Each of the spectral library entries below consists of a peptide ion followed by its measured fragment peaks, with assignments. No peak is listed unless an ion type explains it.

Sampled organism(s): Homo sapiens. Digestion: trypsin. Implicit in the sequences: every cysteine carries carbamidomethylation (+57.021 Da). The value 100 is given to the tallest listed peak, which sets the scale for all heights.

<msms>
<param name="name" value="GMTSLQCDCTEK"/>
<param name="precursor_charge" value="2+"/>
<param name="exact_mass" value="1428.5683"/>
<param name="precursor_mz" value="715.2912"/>
<Mz>276.153 290.114 462.235 490.225 518.706 537.231 570.744 612.252 621.260 621.762 652.260 677.779 706.281 706.783 812.292 940.347 1053.440 1140.463</Mz>
<intensity>10 12 23 23 10 16 10 22 20 25 11 13 22 41 61 100 80 12</intensity>
<assignment>"y2" "b3" "a5" "b5" "y8-NH3^2" "y4" "y9^2" "y10-H2O^2" "y10^2" "y10^2 M+1" "y5" "y11-H2O^2" "parent-H2O^2" "parent-NH3^2" "y6" "y7" "y8" "y9"</assignment>
</msms>
Posterior probability: 99%

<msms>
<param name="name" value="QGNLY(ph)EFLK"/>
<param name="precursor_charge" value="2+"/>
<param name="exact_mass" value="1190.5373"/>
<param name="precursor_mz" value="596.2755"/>
<Mz>446.712 518.294 536.309 587.273 633.227 656.240 761.331 767.275 779.333 914.349 932.344 1006.471 1027.408 1063.499</Mz>
<intensity>13 51 17 100 21 29 29 88 81 28 19 22 13 12</intensity>
<assignment>"y6^2" "y4-H2O" "y4" "parent-H2O^2" "internal LY(ph)EF" "b5" "y5-H2O" "b6-H2O" "y5" "b7-H2O" "b7" "y7" "b8-H2O" "y8"</assignment>
</msms>
Posterior probability: 99%